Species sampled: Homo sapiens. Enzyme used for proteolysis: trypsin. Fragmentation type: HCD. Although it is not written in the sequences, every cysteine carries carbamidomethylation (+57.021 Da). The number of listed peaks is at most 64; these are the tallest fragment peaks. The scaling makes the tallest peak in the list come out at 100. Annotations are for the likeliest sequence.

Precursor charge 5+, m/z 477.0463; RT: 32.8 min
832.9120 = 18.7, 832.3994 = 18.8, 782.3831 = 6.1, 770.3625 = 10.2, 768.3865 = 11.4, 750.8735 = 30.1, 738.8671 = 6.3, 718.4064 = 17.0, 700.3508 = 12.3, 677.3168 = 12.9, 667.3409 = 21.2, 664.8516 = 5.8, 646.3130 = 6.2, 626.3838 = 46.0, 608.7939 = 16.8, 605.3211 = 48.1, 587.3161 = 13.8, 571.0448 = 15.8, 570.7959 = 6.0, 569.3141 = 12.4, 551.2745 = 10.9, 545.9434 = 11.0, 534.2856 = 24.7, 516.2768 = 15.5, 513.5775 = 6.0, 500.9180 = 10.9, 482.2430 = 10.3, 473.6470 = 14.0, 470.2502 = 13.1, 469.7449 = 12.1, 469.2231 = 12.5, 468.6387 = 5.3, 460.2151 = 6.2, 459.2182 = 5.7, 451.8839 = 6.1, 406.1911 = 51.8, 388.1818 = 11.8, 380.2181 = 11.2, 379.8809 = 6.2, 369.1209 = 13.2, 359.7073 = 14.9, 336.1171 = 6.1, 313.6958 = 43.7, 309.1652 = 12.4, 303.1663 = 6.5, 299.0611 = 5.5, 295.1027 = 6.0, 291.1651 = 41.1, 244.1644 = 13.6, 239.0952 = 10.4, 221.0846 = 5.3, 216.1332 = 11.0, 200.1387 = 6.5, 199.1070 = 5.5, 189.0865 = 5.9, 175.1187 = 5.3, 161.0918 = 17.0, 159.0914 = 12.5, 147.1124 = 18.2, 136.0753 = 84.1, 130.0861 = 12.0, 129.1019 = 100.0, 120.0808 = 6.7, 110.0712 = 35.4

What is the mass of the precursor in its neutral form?
Applying (m/z − 1.00728) × 5 yields 2380.195 Da.

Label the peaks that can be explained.
y1 +K = 147.1124 | y3 +GS = 291.1651 | y4 +D = 406.1911 | y5 +K = 534.2856 | y6 +A = 605.3211 | y6²⁺ = 303.1663 | y7 +L = 718.4064 | y7²⁺ = 359.7073 | y9²⁺ +GY = 469.7449 | y11²⁺ +YD = 608.7939 | y12²⁺ +H = 677.3168 | y12³⁺ = 451.8839 | y14³⁺ +NA = 513.5775 | y15³⁺ +L = 551.2745 | y18³⁺ +GDL = 646.3130 | b2 +TS = 189.0865 | b6²⁺ = 309.1652 | b12²⁺ = 664.8516 | b14²⁺ +DG = 750.8735 | b14³⁺ = 500.9180 | b15²⁺ +Y = 832.3994 | y1-H2O = 129.1019 | y1-NH3 = 130.0861 | y2-H2O = 216.1332 | y4-H2O = 388.1818 | y5-H2O = 516.2768 | y6-H2O = 587.3161 | a2 = 161.0918 | internal-AK = 200.1387 | internal-YDG = 336.1171 | H immonium = 110.0712 | Y immonium = 136.0753 | y9²⁺ M+1 = 470.2502

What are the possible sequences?
TSKKGDLLNAHYDGYLAKDGSK [0.99]